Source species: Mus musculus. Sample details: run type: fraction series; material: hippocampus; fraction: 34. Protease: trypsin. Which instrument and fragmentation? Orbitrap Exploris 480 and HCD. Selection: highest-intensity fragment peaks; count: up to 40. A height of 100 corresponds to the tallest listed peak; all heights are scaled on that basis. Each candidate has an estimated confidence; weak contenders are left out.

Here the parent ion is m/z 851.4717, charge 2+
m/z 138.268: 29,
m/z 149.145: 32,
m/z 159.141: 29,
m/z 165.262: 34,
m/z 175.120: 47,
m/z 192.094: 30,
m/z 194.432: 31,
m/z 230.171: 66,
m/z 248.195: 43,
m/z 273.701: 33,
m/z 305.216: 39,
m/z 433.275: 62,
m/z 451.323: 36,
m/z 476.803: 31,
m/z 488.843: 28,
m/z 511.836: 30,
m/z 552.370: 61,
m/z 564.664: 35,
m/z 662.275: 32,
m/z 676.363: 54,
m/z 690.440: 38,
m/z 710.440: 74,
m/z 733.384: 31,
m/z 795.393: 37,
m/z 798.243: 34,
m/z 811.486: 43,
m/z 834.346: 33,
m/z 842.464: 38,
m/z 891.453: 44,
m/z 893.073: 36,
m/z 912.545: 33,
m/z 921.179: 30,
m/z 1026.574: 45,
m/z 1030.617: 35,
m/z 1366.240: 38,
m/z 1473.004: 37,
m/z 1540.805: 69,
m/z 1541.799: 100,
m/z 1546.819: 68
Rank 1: [TMTpro]-QQDGGTTGTTK[TMTpro] - confident
Mods: a TMTpro tag on the N-terminus and a TMTpro tag on K11
Formula: C58[13C]14H122N16[15N]4O26
Monoisotopic mass: 1700.9190 Da
Matched intensity: 34%
Bond coverage: 8 of 10
Protein: Set1/Ash2 histone methyltransferase complex subunit ASH2 (Ash2l, Q91X20)
Precursor neutral mass: 1700.929 Da
Order not shown by the fragments: Q2-D3, G8-T9
Ions assigned: 305.216 (intact tag) | 433.275 (b1) | 451.323 (y1) | 552.370 (y2) | 676.363 (b3) | 710.440 (y4) | 733.384 (b4) | 811.486 (y5) | 842.464 (precursor-H2O²⁺) | 891.453 (b6) | 912.545 (y6) | 1026.574 (y8)